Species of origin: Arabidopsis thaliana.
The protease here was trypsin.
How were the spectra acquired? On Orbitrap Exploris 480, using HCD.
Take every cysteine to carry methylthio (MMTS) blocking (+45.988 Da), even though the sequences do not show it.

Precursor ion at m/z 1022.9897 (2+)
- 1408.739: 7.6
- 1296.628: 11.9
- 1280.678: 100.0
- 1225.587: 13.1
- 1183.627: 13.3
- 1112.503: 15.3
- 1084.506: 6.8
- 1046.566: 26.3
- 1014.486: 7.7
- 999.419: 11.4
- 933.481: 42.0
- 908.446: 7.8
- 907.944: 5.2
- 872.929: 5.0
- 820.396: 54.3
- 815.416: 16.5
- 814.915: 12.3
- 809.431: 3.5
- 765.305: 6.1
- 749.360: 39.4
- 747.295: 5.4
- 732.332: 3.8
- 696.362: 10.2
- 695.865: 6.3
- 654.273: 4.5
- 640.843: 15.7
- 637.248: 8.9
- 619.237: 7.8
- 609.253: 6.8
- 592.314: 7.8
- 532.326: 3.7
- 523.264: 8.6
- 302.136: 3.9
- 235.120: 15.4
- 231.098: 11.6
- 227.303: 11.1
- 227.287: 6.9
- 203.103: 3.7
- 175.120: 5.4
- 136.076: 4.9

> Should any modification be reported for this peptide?
No.

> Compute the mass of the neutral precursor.
Using (m/z − 1.00728) × 2, the mass is 2043.965 Da.

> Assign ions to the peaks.
y1 +R (175.120); y4 +QGY (523.264); y6 +PE (749.360); y7 +A (820.396); y8 +I (933.481); y9 +L (1046.566); y10 +H (1183.627); y10(2+) (592.314); y11 +P (1280.678); y11(2+) (640.843); y12 +Q (1408.739); y14(2+) +GY (814.915); y16(2+) +AD (907.944); b2 +TE (231.098); b3 +A (302.136); b6 +DGY (637.248); b7 +Q (765.305); b9 +PH (999.419); b10 +L (1112.503); b11 +I (1225.587); b12 +A (1296.628); y6-17 (732.332); y12-18(2+) (695.865); y12-17(2+) (696.362); b6-18 (619.237); b7-18 (747.295); a2 (203.103); a6 (609.253); a10 (1084.506); precursor-17(2+) (1014.486); int. PH (235.120); int. PHLIA (532.326); imm Y (136.076); y14(2+) isotope (815.416); y16(2+) isotope (908.446)

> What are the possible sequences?
TEADGYQPHLIAPEQGYR, probability 99%

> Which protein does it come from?
Phragmoplastin DRP1A (DRP1A, P42697), residues 391 to 408; number of other genes with the same peptide: 4.

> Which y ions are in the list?
y1, y4, y6, y7, y8, y9, y10, y11, y12, y14 and y16.

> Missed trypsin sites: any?
Zero missed sites.